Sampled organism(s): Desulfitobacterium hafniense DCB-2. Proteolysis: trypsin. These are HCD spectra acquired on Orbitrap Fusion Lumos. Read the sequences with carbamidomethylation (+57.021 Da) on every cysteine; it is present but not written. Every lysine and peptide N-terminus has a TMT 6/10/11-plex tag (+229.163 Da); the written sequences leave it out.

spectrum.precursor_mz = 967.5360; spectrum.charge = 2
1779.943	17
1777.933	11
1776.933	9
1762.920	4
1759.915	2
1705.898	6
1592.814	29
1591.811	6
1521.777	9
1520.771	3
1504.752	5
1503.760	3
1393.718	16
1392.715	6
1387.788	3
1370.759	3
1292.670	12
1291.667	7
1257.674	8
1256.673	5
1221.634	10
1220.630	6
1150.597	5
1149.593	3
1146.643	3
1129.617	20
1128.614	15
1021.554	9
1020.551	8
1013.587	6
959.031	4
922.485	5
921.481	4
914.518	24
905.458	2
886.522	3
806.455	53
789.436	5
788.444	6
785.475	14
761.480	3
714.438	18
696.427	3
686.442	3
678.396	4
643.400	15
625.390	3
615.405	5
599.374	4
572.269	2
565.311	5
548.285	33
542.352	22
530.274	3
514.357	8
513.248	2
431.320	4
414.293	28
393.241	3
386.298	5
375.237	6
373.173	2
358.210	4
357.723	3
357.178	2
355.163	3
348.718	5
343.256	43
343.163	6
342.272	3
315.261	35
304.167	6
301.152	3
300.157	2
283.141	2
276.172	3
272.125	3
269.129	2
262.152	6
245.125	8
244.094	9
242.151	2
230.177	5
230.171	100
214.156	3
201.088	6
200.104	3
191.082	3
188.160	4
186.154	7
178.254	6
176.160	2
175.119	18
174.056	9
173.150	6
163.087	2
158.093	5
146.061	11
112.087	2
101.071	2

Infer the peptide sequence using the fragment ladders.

With a charge of 2+, the precursor at m/z 967.5360 amounts to 1933.057 Da as a neutral molecule.

We read the y series from the C-terminus, starting from water plus a proton (19.018):
y1 175.119: +156.101 = R
y2 262.152: +87.033 = S
y3 375.237: +113.085 = L/I
y4 565.311: +190.074 = W(+3.99)
y5 678.396: +113.085 = L/I
y6 806.455: +128.059 = Q
y7 921.481: +115.026 = D
y8 1020.551: +99.070 = V
y9 1149.593: +129.042 = E
y10 1220.630: +71.037 = A
y11 1291.667: +71.037 = A
y12 1392.715: +101.048 = T
y13 1520.771: +128.056 = Q
y14 1591.811: +71.040 = A
The last y ion falls 342.25 short of MH+, which corresponds to L/I with the terminal +229.16

The b-ion series, read from the N-terminus, with a start of 1.007 (one proton):
b1 343.256: +342.249 = L/I with the terminal +229.16
b2 414.293: +71.037 = A
b3 542.352: +128.059 = Q
b4 643.400: +101.048 = T
b5 714.438: +71.038 = A
b6 785.475: +71.037 = A
b7 914.518: +129.043 = E
b8 1013.587: +99.069 = V
b9 1128.614: +115.027 = D
b10 1256.673: +128.059 = Q

This spectrum was matched to IAQTAAEVDQIW(kyn)LSR, which has a computed mass of 1933.047 Da. The steps do not tell L from I, so the letters chosen there are not shown by the ladders.

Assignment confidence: 90%
Fragment assignments:
101.071,imm(Q)
112.087,imm(R-NH3)
158.093,y1-NH3
175.119,y1
200.104,internal-AQ
201.088,internal-AE
214.156,internal-QI-CO
230.171,whole tag
242.151,internal-QI
244.094,internal-DQ
245.125,y2-NH3
262.152,y2
272.125,internal-AAE
276.172,internal-IW(kyn)-CO
283.141,internal-AQT-H2O
300.157,internal-AEV
301.152,internal-AQT
304.167,internal-IW(kyn)
315.261,a1
343.163,internal-VDQ
343.256,b1
357.178,internal-DQI
358.210,y3-NH3
373.173,internal-TAAE
375.237,y3
386.298,a2
414.293,b2
514.357,a3
542.352,b3
548.285,y4-NH3
565.311,y4
615.405,a4
625.390,b4-H2O
643.400,b4
678.396,y5
686.442,a5
696.427,b5-H2O
714.438,b5
785.475,b6
788.444,y6-H2O
806.455,y6
886.522,a7
914.518,b7
921.481,y7
1013.587,b8
1020.551,y8
1021.554,y8 13C
1128.614,b9
1129.617,b9 13C
1149.593,y9
1220.630,y10
1256.673,b10
1291.667,y11
1392.715,y12
1503.760,y13-NH3
1504.752,y13-NH3 13C
1520.771,y13
1591.811,y14